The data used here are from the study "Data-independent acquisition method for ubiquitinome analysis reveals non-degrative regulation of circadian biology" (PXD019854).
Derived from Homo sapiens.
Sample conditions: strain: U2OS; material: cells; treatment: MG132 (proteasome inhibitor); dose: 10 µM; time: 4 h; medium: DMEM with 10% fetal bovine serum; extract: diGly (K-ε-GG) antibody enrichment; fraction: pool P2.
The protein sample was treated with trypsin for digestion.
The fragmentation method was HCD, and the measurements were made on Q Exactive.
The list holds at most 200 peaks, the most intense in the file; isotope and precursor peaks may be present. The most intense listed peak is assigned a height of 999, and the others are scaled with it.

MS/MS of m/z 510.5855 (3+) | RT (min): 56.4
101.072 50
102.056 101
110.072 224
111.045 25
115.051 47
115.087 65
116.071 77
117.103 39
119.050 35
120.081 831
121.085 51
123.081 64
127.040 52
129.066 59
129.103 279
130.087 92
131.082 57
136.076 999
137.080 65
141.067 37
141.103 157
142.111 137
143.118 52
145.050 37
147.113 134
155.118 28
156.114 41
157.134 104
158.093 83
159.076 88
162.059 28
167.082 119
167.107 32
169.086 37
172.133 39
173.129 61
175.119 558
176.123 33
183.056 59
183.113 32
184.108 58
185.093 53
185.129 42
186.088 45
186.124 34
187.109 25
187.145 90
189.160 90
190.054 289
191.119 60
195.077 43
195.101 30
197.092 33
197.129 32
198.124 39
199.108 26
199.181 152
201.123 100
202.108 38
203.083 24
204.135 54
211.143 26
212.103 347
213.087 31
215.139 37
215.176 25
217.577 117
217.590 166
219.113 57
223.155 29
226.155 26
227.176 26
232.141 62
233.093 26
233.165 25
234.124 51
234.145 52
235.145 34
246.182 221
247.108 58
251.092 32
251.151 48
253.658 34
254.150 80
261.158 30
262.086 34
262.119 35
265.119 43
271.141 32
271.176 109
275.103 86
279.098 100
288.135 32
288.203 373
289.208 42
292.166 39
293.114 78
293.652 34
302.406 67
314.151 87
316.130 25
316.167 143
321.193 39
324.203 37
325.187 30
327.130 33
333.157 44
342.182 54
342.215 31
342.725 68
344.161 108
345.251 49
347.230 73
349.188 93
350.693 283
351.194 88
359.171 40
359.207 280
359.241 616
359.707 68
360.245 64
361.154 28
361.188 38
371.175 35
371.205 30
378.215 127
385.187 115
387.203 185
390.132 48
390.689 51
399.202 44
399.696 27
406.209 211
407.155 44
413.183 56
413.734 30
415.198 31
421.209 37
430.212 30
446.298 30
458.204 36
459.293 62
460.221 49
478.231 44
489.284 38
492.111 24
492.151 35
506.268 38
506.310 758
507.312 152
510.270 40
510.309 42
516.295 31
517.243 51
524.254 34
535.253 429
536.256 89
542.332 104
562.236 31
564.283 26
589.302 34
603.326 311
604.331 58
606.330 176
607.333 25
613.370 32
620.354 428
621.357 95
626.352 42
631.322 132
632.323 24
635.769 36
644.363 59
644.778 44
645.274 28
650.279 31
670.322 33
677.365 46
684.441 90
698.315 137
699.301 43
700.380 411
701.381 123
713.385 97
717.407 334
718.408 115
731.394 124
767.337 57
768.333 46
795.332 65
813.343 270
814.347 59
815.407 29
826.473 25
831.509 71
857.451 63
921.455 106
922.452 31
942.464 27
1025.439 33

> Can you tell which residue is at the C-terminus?
Arginine, R.

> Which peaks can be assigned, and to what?
y1 +R 175.119
y2 +I 288.203
y3 +A 359.241
y4 +F 506.310
y4++ 253.658
y5 +N 620.354
y6 +P 717.407
y6++ 359.207
b2 +K[GG]Y 406.209
b3 +E 535.253
b4 +Y 698.315
b5 +D 813.343
y1-NH3 158.093
y2-NH3 271.176
y3-NH3 342.215
y4-NH3 489.284
y5-NH3 603.326
y6-NH3 700.380
y6-NH3++ 350.693
y7-NH3 815.407
b3-H2O 517.243
b5-H2O 795.332
a2 378.215
a4 670.322
int. AI-CO 157.134
int. PN-CO 184.108
int. DP-CO 185.093
int. AI 185.129
int. FA-CO 191.119
int. PN 212.103
int. DP 213.087
int. FA 219.113
int. NF-CO 234.124
int. NF 262.119
int. YE-CO 265.119
int. YE-H2O 275.103
int. YD 279.098
int. YE 293.114
int. DPN 327.130
int. NFA 333.157
int. PNF 359.171
int. PNFA 430.212
immonium E 102.056
immonium F 120.081
immonium Y 136.076
immonium F M+1 121.085
immonium Y M+1 137.080
y1 M+1 176.123
y2 M+1 289.208
y6-NH3++ M+1 351.194
y6++ M+1 359.707
y3 M+1 360.245
y4 M+1 507.312
b3 M+1 536.256
y5-NH3 M+1 604.331
y5 M+1 621.357
y6-NH3 M+1 701.381
y6 M+1 718.408
b5 M+1 814.347

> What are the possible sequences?
K[GG]YEYDPNFAIR (99%)

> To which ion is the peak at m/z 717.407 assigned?
The peak at m/z 717.407 is assigned to y6, which represents the last 6 residues (PNFAIR), charge 1+.